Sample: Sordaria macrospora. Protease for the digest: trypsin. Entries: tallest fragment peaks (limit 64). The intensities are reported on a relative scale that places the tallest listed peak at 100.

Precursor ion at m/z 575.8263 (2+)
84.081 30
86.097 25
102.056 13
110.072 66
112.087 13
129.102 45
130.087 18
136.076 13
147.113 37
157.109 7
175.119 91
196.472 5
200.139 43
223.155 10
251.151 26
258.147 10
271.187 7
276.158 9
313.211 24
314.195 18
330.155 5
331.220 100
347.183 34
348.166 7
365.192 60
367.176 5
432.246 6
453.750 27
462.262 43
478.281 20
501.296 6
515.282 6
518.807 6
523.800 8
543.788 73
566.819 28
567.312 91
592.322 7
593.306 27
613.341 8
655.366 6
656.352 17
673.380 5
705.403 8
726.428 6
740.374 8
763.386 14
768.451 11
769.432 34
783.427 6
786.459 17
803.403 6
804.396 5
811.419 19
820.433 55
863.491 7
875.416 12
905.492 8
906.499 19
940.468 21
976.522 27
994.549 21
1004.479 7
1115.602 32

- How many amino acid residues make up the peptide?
  Its length is 9 residues.

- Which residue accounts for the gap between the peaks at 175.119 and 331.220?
  The observed gap, 156.101, agrees with the residue mass of arginine (R), 156.101.

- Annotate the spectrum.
  y1 +R at 175.119, y2 +R at 331.220, y5 +NLD at 673.380, y6 +L at 786.459, y7^2 +H at 462.262, y8^2 +L at 518.807, b3 +NLH at 365.192, b4 +L at 478.281, b5 +N at 592.322, b6 +L at 705.403, b7 +D at 820.433, b8 +R at 976.522, y1-18 at 157.109, y2-18 at 313.211, y2-17 at 314.195, y5-18 at 655.366, y5-17 at 656.352, y6-18 at 768.451, y6-17 at 769.432, y7-18 at 905.492, y7-17 at 906.499, y7-17^2 at 453.750, b3-18 at 347.183, b3-17 at 348.166, b7-17 at 803.403, a2 at 200.139, parent-18^2 at 566.819, parent-17^2 at 567.312, internal-LH-28 at 223.155, internal-LH at 251.151, imm L/I at 86.097, imm H at 110.072, imm R-17 at 112.087

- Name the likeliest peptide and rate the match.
  1. NLHLNLDRR	very strong

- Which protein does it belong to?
  RRM domain-containing protein (SMACR_02945, A0A8S8ZZM1), residues 80 to 88.

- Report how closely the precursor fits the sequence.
  Taking 575.8256 as the calculated m/z, the error equals +1.2 ppm.

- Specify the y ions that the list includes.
  y1, y2, y5, y6, y7 and y8.